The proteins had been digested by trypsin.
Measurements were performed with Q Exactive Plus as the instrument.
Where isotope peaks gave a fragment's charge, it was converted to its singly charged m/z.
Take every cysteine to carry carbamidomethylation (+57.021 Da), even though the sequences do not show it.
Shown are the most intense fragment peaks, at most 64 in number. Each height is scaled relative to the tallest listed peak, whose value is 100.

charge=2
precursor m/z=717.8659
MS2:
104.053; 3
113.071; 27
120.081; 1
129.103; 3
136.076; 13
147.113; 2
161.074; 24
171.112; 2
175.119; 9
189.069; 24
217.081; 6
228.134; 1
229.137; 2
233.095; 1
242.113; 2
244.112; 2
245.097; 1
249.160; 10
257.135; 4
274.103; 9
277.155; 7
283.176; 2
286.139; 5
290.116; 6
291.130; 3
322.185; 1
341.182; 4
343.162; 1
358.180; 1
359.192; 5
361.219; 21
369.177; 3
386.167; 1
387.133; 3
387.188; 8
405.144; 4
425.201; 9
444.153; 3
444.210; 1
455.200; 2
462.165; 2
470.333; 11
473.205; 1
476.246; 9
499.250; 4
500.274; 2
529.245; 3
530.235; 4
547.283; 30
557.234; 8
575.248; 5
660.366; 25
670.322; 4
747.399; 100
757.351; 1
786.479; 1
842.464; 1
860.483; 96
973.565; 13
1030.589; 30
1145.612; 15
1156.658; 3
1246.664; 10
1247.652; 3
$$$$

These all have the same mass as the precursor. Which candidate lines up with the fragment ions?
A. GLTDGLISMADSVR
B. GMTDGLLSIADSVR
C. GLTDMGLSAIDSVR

B.

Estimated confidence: 99%
Marked peaks: 175.12: y1 +R | 361.22: y3 +SV | 476.25: y4 +D | 547.28: y5 +A | 660.37: y6 +I | 747.40: y7 +S | 860.48: y8 +L | 973.57: y9 +L | 1030.59: y10 +G | 1145.61: y11 +D | 1246.66: y12 +T | 189.07: b2 +GM | 290.12: b3 +T | 405.14: b4 +D | 462.17: b5 +G | 575.25: b6 +L | 387.13: b4-H2O | 444.15: b5-H2O | 557.23: b6-H2O | 670.32: b7-H2O | 757.35: b8-H2O | 161.07: a2 | 171.11: internal GL | 217.08: internal TD | 233.10: internal MT | 274.10: internal TDG | 286.14: internal DGL | 387.19: internal TDGL | 104.05: imm M